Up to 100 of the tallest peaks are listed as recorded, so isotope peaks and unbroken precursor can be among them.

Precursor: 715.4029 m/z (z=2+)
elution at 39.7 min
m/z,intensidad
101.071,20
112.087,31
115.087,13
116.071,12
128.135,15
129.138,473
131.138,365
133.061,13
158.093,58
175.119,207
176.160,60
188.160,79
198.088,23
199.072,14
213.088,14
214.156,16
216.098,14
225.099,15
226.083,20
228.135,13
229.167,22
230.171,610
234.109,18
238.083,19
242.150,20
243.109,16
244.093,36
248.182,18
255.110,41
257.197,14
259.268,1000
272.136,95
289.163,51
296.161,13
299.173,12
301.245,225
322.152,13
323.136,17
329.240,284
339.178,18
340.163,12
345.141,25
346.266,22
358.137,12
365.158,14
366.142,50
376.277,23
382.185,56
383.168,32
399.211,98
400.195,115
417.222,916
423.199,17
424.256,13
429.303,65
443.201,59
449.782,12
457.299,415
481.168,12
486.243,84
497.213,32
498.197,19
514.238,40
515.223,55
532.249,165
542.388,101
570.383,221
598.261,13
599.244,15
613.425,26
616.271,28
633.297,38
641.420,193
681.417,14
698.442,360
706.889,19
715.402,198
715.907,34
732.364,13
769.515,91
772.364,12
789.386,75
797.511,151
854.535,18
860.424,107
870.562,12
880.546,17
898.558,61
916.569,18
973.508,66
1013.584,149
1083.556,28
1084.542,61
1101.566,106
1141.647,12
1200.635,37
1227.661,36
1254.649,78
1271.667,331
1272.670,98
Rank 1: (+229.16)-VQLAGVTN(+0.98)QNR, high
Formula: C57[13C]4H105N18[15N]O20; Backbone bonds with an ion: 10 of 10; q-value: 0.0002; Protein match: Protein translocase subunit SecDF (secDF, O32047); Protein's organism: Bacillus subtilis; Observed mass: 1428.791 Da; Stretches of unproven order: none
Peak assignments: 175.119 y1, 289.163 y2, 417.222 y3, 532.249 y4, 633.297 y5, 732.364 y6, 789.386 y7, 860.424 y8, 973.508 y9, 1101.566 y10, 329.240 b1, 457.299 b2, 570.383 b3, 641.420 b4, 698.442 b5, 797.511 b6, 898.558 b7, 1013.584 b8, 1141.647 b9, 158.093 y1-NH3, 272.136 y2-NH3, 399.211 y3-H2O, 400.195 y3-NH3, 514.238 y4-H2O, 515.223 y4-NH3, 616.271 y5-NH3, 772.364 y7-NH3, 1083.556 y10-H2O, 1084.542 y10-NH3, 681.417 b5-NH3, 880.546 b7-H2O, 301.245 a1, 429.303 a2, 542.388 a3, 613.425 a4, 769.515 a6, 870.562 a7, 706.889 precursor-NH3^2, 715.402 precursor^2, 214.156 int QL-CO, 216.098 int N(+0.98)Q-CO, 228.135 int AGV, 242.150 int QL, 243.109 int QN, 244.093 int N(+0.98)Q, 345.141 int TN(+0.98)Q, 358.137 int N(+0.98)QN, 101.071 Q immonium, 112.087 R-NH3 immonium, 230.171 whole tag, 128.135 reporter, 129.138 reporter, 131.138 reporter, 715.907 precursor^2 M+1

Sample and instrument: The sample was taken from Bacillus subtilis PY79. The sample was digested using trypsin. The instrument used was Orbitrap Fusion.